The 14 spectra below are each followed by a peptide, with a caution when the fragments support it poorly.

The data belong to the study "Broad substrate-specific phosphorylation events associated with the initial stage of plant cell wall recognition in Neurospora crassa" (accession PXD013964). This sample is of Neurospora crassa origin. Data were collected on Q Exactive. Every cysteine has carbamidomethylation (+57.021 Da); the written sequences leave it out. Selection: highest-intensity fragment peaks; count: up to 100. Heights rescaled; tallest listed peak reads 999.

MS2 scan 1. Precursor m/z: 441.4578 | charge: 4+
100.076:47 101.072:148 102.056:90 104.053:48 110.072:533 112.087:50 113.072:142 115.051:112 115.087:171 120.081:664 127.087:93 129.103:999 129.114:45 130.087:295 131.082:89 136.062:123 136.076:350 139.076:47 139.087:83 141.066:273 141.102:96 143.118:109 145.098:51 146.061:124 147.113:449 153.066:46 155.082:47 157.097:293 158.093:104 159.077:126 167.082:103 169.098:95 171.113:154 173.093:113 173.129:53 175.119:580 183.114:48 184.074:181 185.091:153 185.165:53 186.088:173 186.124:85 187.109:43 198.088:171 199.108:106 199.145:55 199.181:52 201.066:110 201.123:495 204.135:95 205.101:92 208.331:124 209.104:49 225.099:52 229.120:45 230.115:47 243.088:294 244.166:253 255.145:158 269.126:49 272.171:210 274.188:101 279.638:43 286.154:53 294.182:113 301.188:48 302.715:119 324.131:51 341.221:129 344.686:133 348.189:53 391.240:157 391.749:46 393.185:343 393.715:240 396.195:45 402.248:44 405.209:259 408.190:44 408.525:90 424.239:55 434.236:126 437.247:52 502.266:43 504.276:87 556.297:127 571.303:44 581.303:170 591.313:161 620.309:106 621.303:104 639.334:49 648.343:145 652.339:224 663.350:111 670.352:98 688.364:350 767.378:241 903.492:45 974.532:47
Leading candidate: TGGAT(ph)PSHASKPSVGGSGK
Conf.: more likely than not, 80%
Alternative assignments: TGGATPS(ph)HASKPSVGGSGK, less likely, 15%; T(ph)GGATPSHASKPSVGGSGK, less likely, 5%
Positional isomers that this scan does not fully resolve.
Labelled peaks under the best match:
147.113: y1
204.135: y2
348.189: y4
405.209: y5
504.276: y6
591.313: y7
688.364: y8
344.686: y8++
903.492: y10
974.532: y11
556.297: y12++
648.343: y14++
159.077: b2
129.103: y1-H2O
130.087: y1-NH3
186.124: y2-H2O
187.109: y2-NH3
670.352: y8-H2O
639.334: y14-H2O++
141.066: b2-H2O
198.088: b3-H2O
269.126: b4-H2O
131.082: a2
186.088: int. GGA
393.185: int. PSHA
110.072: immonium H

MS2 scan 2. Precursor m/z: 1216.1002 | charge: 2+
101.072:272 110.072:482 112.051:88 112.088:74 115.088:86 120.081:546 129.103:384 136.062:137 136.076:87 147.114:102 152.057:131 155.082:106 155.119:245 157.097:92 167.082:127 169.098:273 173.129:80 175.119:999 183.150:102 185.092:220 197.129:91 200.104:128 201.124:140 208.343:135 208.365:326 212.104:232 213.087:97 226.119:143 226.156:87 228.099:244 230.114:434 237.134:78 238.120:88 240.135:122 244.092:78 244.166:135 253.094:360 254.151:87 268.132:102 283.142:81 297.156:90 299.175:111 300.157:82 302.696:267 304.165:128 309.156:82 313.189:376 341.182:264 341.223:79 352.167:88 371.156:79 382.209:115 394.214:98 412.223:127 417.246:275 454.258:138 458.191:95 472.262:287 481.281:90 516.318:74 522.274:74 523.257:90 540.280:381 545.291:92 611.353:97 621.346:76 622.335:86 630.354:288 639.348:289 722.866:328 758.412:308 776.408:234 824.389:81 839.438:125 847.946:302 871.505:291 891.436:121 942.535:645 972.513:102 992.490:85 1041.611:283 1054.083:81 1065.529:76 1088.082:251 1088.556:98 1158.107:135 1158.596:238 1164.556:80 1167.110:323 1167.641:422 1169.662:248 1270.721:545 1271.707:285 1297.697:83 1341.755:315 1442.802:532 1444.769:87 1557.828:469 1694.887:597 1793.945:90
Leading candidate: S(ph)ASIAQVHDTATQVALQNVIER
Conf.: about even, 55%
Alternative assignments: SAS(ph)IAQVHDTATQVALQNVIER, about even, 45%
Positional isomers that this scan does not fully resolve.
Labelled peaks under the best match:
175.119: y1
304.165: y2
417.246: y3
516.318: y4
630.354: y5
758.412: y6
871.505: y7
942.535: y8
1041.611: y9
1169.662: y10
1270.721: y11
1341.755: y12
1442.802: y13
1557.828: y14
1694.887: y15
847.946: y15++
1793.945: y16
839.438: y15-NH3++
1088.082: y20-H2O++
1088.556: y20-NH3++
228.099: b3-H3PO4
341.182: b4-H3PO4
412.223: b5-H3PO4
540.280: b6-H3PO4
639.348: b7-H3PO4
776.408: b8-H3PO4
891.436: b9-H3PO4
992.490: b10-H3PO4
1164.556: b12-H3PO4
1167.110: parent-H3PO4++
173.129: int. SI-CO
200.104: int. AQ
201.124: int. SI
212.104: int. TQ-H2O
230.114: int. TQ
237.134: int. VH
253.094: int. HD
299.175: int. AQV
313.189: int. IAQ
352.167: int. VHD
101.072: immonium Q
110.072: immonium H
112.088: immonium R-NH3
1271.707: y11 isotope

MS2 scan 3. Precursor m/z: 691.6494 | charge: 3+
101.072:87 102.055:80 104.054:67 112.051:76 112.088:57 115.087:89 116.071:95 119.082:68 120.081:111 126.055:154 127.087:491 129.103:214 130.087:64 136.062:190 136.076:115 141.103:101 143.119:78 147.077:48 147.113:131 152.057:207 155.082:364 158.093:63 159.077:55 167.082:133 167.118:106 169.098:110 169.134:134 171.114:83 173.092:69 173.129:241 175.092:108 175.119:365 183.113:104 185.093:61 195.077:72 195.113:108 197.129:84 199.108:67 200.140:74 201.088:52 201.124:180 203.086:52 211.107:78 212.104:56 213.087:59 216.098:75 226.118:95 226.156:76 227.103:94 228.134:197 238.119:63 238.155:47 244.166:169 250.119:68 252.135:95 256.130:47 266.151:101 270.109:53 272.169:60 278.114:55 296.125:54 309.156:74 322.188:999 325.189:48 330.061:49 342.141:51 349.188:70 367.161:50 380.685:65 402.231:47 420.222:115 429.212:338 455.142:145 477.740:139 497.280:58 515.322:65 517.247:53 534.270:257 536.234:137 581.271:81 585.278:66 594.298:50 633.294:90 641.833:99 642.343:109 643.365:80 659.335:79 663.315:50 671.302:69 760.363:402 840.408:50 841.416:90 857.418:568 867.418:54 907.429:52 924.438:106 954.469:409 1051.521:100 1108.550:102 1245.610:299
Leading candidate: LNSSAES(ph)PVGPPPPEPDFR
Conf.: more likely than not, 65%
Alternative assignments: LNS(ph)SAESPVGPPPPEPDFR, less likely, 25%; LNSS(ph)AESPVGPPPPEPDFR, less likely, 10%
Positional isomers that this scan does not fully resolve.
Labelled peaks under the best match:
175.119: y1
322.188: y2
534.270: y4
663.315: y5
760.363: y6
380.685: y6++
857.418: y7
429.212: y7++
954.469: y8
477.740: y8++
1051.521: y9
1108.550: y10
228.134: b2
158.093: y1-NH3
517.247: y4-NH3
211.107: b2-NH3
671.302: b7-H3PO4
867.418: b9-H3PO4
924.438: b10-H3PO4
200.140: a2
252.135: int. GPP
349.188: int. GPPP
536.234: int. PPEPD
633.294: int. PPPEPD
102.055: immonium E
112.088: immonium R-NH3
120.081: immonium F

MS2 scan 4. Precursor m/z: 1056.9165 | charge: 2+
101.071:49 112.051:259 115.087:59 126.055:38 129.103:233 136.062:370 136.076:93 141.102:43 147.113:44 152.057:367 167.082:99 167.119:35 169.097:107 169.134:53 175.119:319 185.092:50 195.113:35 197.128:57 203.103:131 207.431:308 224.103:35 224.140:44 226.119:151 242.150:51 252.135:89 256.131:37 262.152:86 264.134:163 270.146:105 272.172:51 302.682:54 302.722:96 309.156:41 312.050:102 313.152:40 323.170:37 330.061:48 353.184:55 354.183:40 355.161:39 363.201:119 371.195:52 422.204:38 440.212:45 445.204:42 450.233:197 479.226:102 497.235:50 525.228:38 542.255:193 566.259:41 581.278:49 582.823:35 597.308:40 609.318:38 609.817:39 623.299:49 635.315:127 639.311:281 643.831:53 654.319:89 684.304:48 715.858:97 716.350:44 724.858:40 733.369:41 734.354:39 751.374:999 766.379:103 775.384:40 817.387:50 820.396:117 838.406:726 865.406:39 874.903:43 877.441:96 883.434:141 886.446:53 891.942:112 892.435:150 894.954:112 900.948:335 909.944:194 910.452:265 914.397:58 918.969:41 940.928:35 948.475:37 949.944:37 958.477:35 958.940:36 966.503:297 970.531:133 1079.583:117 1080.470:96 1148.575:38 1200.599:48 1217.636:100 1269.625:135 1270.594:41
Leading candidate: SSLT(ph)S(ph)GSSS(ph)IKSPGFSTSR
Conf.: less likely, 20%
Alternative assignments: S(ph)SLTS(ph)GSSS(ph)IKSPGFSTSR, less likely, 15%; S(ph)SLTSGSS(ph)S(ph)IKSPGFSTSR, less likely, 15%; S(ph)SLTS(ph)GSS(ph)SIKSPGFSTSR, less likely, 10%
Positional isomers that this scan does not fully resolve.
Labelled peaks under the best match:
175.119: y1
262.152: y2
363.201: y3
450.233: y4
597.308: y5
654.319: y6
751.374: y7
838.406: y8
966.503: y9
1079.583: y10
733.369: y7-H2O
734.354: y7-NH3
820.396: y8-H2O
948.475: y9-H2O
270.146: b3-H2O
371.195: b4-H3PO4

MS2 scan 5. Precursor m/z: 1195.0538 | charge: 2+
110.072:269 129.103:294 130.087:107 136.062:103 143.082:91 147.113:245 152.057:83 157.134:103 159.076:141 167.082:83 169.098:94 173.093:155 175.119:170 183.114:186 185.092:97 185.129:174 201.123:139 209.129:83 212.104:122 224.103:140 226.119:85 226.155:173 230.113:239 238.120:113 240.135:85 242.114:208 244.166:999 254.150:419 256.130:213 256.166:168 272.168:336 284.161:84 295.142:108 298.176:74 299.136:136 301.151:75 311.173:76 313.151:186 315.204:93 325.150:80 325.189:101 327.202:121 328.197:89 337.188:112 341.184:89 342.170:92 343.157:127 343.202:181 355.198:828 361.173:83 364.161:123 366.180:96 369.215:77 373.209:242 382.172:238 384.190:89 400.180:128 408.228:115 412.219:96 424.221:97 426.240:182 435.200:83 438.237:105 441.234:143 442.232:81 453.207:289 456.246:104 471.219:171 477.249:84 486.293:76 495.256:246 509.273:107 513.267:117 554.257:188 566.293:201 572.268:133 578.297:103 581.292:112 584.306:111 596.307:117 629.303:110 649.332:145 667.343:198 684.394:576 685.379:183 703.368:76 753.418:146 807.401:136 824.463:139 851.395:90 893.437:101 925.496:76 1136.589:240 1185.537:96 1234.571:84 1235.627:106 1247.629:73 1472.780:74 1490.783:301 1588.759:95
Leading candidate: LSAASTATPSAVAS(ph)ATAS(ph)PTLEPK
Conf.: more likely than not, 80%
Alternative assignments: LSAASTAT(ph)PSAVASATAS(ph)PTLEPK, less likely, 5%; LSAASTATPS(ph)AVASATAS(ph)PTLEPK, less likely, 5%
Positional isomers that this scan does not fully resolve.
Labelled peaks under the best match:
147.113: y1
244.166: y2
373.209: y3
486.293: y4
684.394: y6
851.395: y7
201.123: b2
343.202: b4
703.368: b8
129.103: y1-H2O
130.087: y1-NH3
226.155: y2-H2O
355.198: y3-H2O
753.418: y7-H3PO4
824.463: y8-H3PO4
925.496: y9-H3PO4
1234.571: y12-H3PO4
1588.759: y16-H3PO4
183.114: b2-H2O
254.150: b3-H2O
325.189: b4-H2O
412.219: b5-H2O
513.267: b6-H2O
584.306: b7-H2O
315.204: a4
212.104: int. SAA-H2O
230.113: int. SAA
238.120: int. PSA-H2O
256.130: int. PSA
361.173: int. STAT
426.240: int. PSAVA
441.234: int. PTLE
442.232: int. PTLE isotope

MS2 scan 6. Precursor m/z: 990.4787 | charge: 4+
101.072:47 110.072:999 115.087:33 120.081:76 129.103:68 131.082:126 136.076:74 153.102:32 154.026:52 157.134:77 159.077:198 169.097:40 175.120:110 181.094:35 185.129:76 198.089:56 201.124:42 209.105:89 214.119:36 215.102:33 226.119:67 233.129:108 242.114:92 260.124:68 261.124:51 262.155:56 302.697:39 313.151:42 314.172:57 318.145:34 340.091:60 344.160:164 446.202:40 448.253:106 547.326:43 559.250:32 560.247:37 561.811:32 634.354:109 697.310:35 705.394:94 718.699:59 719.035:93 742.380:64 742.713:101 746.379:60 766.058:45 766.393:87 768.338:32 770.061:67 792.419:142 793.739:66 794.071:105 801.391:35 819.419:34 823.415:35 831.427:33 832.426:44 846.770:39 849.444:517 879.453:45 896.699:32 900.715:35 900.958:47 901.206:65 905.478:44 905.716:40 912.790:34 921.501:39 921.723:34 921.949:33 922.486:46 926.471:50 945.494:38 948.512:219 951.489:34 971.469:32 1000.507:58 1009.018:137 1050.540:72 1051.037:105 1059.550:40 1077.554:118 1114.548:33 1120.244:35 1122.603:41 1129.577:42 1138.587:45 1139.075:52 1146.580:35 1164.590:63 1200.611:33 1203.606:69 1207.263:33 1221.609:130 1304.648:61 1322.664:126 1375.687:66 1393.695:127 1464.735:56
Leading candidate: no peptide assigned

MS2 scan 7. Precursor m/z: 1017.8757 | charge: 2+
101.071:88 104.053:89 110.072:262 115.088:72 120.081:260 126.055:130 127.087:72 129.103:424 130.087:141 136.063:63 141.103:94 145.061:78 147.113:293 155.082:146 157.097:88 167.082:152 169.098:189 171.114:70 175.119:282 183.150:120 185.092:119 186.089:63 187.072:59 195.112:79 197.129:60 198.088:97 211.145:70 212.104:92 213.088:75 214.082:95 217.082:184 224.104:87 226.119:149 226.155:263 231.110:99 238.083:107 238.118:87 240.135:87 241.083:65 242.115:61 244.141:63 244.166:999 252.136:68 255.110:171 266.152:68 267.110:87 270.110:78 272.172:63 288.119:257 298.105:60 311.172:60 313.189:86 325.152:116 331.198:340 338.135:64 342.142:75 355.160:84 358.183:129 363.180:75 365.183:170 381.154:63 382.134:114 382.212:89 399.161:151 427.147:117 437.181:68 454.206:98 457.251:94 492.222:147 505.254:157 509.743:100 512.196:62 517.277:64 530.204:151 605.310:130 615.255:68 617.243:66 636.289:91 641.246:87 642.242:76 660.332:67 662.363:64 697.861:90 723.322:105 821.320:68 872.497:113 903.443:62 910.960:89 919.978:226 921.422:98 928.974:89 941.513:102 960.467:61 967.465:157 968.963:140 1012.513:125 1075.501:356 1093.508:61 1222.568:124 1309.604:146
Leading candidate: SGS(ph)QGMSFGPPTSMFNS(ph)R
Conf.: more likely than not, 65%
Alternative assignments: S(ph)GSQGMSFGPPTSMFNS(ph)R, less likely, 30%
Positional isomers that this scan does not fully resolve.
Labelled peaks under the best match:
175.119: y1
821.320: y6
145.061: b2
244.141: y2-H3PO4
358.183: y3-H3PO4
505.254: y4-H3PO4
636.289: y5-H3PO4
723.322: y6-H3PO4
921.422: y8-H3PO4
509.743: y9-H3PO4++
1075.501: y10-H3PO4
1222.568: y11-H3PO4
1309.604: y12-H3PO4
214.082: b3-H3PO4
342.142: b4-H3PO4
399.161: b5-H3PO4
530.204: b6-H3PO4
617.243: b7-H3PO4
252.136: int. GPP
101.071: immonium Q
104.053: immonium M
120.081: immonium F

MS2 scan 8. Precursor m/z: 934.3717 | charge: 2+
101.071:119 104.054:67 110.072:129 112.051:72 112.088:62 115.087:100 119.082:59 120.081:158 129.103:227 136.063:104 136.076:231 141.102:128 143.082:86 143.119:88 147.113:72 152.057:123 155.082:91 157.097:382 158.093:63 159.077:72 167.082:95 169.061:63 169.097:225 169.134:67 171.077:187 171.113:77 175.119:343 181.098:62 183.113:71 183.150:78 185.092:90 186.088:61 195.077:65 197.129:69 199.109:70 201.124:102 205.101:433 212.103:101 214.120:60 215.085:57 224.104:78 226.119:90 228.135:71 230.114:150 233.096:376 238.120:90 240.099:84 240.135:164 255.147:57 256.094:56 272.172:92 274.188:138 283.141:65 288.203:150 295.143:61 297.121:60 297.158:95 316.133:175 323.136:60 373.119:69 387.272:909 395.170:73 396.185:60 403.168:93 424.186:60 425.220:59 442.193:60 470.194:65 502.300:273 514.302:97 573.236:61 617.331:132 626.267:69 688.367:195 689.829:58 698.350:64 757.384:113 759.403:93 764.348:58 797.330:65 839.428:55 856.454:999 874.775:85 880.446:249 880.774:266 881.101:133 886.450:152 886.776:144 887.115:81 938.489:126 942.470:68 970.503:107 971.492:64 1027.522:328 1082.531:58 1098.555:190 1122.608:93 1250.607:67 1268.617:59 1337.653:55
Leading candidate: none found

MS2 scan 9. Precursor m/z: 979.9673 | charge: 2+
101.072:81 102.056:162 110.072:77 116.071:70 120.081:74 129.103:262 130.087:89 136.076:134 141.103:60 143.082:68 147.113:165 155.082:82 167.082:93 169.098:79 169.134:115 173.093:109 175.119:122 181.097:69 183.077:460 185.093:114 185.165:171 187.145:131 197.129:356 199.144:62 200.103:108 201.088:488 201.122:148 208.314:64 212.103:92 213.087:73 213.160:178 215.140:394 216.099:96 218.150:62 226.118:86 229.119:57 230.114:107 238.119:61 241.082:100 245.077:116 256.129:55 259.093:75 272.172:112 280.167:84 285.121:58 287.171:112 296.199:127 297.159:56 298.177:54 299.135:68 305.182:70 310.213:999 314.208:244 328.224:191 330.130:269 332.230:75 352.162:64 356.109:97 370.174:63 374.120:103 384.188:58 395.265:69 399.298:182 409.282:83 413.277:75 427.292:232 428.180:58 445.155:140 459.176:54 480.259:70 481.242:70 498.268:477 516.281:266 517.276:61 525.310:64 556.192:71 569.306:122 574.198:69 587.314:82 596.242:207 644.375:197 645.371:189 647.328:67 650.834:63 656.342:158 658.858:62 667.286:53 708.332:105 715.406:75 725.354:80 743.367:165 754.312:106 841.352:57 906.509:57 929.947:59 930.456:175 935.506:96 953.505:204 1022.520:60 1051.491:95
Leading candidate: LTLVVTNS(ph)PLSSAPNS(ph)AK
Conf.: more likely than not, 80%
Alternative assignments: LTLVVT(ph)NSPLSSAPNS(ph)AK, less likely, 10%; LTLVVTNS(ph)PLSS(ph)APNSAK, less likely, 5%
Positional isomers that this scan does not fully resolve.
Labelled peaks under the best match:
147.113: y1
218.150: y2
596.242: y5
667.286: y6
754.312: y7
841.352: y8
1051.491: y10
215.140: b2
328.224: b3
427.292: b4
129.103: y1-H2O
130.087: y1-NH3
201.122: y2-NH3
287.171: y3-H3PO4
498.268: y5-H3PO4
569.306: y6-H3PO4
656.342: y7-H3PO4
743.367: y8-H3PO4
953.505: y10-H3PO4
197.129: b2-H2O
310.213: b3-H2O
409.282: b4-H2O
187.145: a2
399.298: a4
238.119: int. SAP-H2O
256.129: int. SAP
280.167: int. PLS-H2O
296.199: int. TLV-H2O
298.177: int. PLS
314.208: int. TLV
370.174: int. SAPN
413.277: int. TLVV

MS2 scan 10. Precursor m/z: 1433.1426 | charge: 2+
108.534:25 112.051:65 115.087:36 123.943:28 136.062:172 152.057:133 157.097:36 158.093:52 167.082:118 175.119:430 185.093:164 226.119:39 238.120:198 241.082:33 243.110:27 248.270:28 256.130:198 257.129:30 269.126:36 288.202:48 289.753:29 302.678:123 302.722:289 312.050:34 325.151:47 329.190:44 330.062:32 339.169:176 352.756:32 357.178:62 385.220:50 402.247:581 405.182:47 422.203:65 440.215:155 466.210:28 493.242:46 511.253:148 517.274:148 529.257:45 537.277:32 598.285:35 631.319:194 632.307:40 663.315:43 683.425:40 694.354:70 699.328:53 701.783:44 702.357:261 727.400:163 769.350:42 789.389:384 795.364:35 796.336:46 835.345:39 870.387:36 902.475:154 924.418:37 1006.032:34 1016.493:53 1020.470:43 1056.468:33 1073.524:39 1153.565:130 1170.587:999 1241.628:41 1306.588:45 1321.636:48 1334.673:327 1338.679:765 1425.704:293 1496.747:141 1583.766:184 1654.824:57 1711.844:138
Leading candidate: not identified

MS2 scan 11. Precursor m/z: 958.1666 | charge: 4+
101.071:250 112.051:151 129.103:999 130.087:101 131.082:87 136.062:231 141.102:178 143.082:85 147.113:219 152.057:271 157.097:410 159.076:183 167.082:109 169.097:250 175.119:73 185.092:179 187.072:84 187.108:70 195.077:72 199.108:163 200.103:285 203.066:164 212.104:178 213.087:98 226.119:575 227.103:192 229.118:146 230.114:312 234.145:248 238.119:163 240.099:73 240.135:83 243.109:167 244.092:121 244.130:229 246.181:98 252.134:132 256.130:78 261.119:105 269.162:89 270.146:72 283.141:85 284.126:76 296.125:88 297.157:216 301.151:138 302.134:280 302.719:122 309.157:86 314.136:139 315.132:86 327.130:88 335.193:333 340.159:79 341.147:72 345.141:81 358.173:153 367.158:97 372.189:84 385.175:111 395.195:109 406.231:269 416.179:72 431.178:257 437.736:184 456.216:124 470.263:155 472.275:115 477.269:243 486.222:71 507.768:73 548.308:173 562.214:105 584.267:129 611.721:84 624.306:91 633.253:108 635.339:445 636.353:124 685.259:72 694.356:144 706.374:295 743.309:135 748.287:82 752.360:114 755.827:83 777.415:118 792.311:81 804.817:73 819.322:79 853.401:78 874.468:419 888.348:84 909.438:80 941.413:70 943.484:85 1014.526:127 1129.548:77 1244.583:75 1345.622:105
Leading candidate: no peptide assigned

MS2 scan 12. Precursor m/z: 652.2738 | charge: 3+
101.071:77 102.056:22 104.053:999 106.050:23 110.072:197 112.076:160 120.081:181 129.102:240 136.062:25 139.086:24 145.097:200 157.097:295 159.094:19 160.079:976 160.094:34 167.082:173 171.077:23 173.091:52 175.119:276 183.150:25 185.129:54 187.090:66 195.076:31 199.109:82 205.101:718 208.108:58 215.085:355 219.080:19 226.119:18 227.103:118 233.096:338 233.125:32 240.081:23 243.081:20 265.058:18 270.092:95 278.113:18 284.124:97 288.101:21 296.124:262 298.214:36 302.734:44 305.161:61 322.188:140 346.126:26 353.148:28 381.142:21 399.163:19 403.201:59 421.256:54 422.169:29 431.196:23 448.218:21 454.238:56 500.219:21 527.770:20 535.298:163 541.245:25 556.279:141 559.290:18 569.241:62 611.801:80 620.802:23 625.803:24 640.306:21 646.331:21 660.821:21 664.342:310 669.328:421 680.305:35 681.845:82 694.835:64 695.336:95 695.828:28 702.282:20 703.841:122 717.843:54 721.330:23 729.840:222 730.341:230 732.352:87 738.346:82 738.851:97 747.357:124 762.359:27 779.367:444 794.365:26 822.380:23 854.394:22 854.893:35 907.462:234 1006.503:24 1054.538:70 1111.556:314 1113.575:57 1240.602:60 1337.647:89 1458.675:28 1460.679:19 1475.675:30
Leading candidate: MTMSS(ph)PEGFKDENVFR
Conf.: highly likely, 95%
Alternative assignments: -
Formula: C80H124N21O30PS2
Calculated mass: 1953.8002 Da
Labelled peaks:
175.119: y1
322.188: y2
421.256: y3
535.298: y4
664.342: y5
779.367: y6
907.462: y7
454.238: y7++
1054.538: y8
527.770: y8++
1111.556: y9
556.279: y9++
1240.602: y10
620.802: y10++
1337.647: y11
669.328: y11++
233.096: b2
305.161: y2-NH3
646.331: y5-H2O
611.801: y10-H2O++
660.821: y11-NH3++
703.841: y12-H3PO4++
747.357: y13-H3PO4++
215.085: b2-H2O
346.126: b3-H2O
205.101: a2
199.109: int. PE-CO
219.080: int. MS
227.103: int. PE
265.058: int. S(ph)P
284.124: int. PEG
431.196: int. PEGF
448.218: int. GFKD
559.290: int. PEGFK
102.056: immonium E
104.053: immonium M
120.081: immonium F

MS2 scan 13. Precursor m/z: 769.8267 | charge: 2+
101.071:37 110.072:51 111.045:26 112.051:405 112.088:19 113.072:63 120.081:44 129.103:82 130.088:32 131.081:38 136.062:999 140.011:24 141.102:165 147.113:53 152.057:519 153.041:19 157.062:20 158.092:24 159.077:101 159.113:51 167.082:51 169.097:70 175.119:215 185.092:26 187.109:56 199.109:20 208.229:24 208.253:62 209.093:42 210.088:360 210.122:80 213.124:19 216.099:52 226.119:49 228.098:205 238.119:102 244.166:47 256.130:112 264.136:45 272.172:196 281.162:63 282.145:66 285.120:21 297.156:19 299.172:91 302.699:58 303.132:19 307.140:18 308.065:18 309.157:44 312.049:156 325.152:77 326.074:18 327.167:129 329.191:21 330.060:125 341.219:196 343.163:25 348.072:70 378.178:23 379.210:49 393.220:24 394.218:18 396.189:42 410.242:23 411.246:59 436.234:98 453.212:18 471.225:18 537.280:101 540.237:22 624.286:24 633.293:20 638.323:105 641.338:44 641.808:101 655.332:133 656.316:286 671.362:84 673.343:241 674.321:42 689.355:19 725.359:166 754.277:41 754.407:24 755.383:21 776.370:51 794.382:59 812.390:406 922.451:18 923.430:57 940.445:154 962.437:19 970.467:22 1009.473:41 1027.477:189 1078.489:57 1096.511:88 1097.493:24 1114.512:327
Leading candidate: ASS(ph)VSSQSSTTGGFR
Conf.: highly likely, 95%
Alternative assignments: -
Formula: C58H96N19O28P
Calculated mass: 1537.6410 Da
Labelled peaks:
175.119: y1
379.210: y3
436.234: y4
537.280: y5
638.323: y6
725.359: y7
812.390: y8
940.445: y9
1027.477: y10
1114.512: y11
159.077: b2
326.074: b3
158.092: y1-NH3
794.382: y8-H2O
922.451: y9-H2O
923.430: y9-NH3
1009.473: y10-H2O
1096.511: y11-H2O
1097.493: y11-NH3
641.808: y13-H3PO4++
228.098: b3-H3PO4
308.065: b3-H2O
327.167: b4-H3PO4
131.081: a2
216.099: int. TGG
285.120: int. SSQ-H2O
303.132: int. SSQ
101.071: immonium Q
112.088: immonium R-NH3
120.081: immonium F

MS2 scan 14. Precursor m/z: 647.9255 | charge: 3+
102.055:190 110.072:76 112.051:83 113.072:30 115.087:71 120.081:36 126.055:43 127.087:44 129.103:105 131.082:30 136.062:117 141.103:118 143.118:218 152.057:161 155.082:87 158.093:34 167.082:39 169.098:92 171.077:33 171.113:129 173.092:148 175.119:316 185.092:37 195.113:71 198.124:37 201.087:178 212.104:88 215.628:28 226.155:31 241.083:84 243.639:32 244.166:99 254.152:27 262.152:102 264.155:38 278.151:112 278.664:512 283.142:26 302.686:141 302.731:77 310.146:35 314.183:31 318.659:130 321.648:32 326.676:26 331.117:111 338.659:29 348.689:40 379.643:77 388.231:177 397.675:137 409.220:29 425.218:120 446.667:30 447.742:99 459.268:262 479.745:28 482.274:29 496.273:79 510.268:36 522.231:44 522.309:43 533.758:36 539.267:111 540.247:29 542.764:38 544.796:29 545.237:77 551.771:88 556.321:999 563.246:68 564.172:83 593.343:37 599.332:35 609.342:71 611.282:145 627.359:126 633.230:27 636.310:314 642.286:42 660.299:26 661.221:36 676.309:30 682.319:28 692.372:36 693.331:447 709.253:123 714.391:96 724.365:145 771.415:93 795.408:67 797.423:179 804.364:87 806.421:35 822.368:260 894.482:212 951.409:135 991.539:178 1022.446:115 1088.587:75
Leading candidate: SDS(ph)KAS(ph)AIAEEGPNYSR
Conf.: about even, 45%
Alternative assignments: S(ph)DSKAS(ph)AIAEEGPNYSR, about even, 40%; S(ph)DS(ph)KASAIAEEGPNYSR, less likely, 10%
Positional isomers that this scan does not fully resolve.
Labelled peaks under the best match:
175.119: y1
262.152: y2
425.218: y3
539.267: y4
636.310: y5
318.659: y5++
693.331: y6
822.368: y7
951.409: y8
1022.446: y9
158.093: y1-NH3
522.231: y4-NH3
310.146: y5-NH3++
676.309: y6-NH3
338.659: y6-NH3++
804.364: y7-H2O
709.253: b7-H3PO4
102.055: immonium E